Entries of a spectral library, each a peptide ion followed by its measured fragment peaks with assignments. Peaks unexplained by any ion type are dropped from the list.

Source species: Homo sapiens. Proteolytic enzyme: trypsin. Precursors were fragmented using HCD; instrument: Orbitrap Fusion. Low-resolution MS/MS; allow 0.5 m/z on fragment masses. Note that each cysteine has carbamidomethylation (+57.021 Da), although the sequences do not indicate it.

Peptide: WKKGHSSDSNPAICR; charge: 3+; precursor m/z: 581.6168
158.08	10	b(2)++ or y(1)-NH3
159.03	37	immonium W
174.98	10	y(1)
308.77	83	y(5)++
315.14	19	b(2)
335.16	8	y(2)
448.41	47	y(3)
519.30	24	y(4)
564.36	32	b(10)++
576.06	42	prec-H2O+++
616.44	100	y(5)
617.36	28	y(5) isotope
714.98	42	y(13)++
779.09	32	y(14)++
817.28	11	y(7)
1127.57	17	b(10)
1128.67	16	b(10) isotope
Estimated confidence: confident, 99%

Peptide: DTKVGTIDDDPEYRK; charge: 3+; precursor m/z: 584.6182
189.06	14	a(2)
346.75	100	y(8)+++ or y(5)++
404.44	38	y(6)++
466.48	18	y(3)
483.25	14	b(5)-H2O
501.19	10	b(5)
575.74	15	y(9)++
595.19	13	y(4)
602.30	12	b(6)
655.14	63	y(11)++
674.31	34	y(5)-H2O
692.43	54	y(5)
693.56	25	y(5) isotope
704.66	54	y(12)++
768.70	28	y(13)++
807.43	18	y(6)
1251.60	12	y(10)
1308.80	15	y(11)
Estimated confidence: confident, 99%

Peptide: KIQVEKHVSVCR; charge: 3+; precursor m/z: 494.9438
175.05	34	y(1)
335.10	20	y(2)
370.23	25	b(3)
379.32	56	y(6)++
443.46	17	y(7)++
469.34	25	b(4)
481.85	22	b(8)++
521.32	47	y(4)
620.37	98	y(5)
621.57	100	y(10)++
678.03	28	y(11)++
757.40	23	y(6)
Estimated confidence: confident, 99%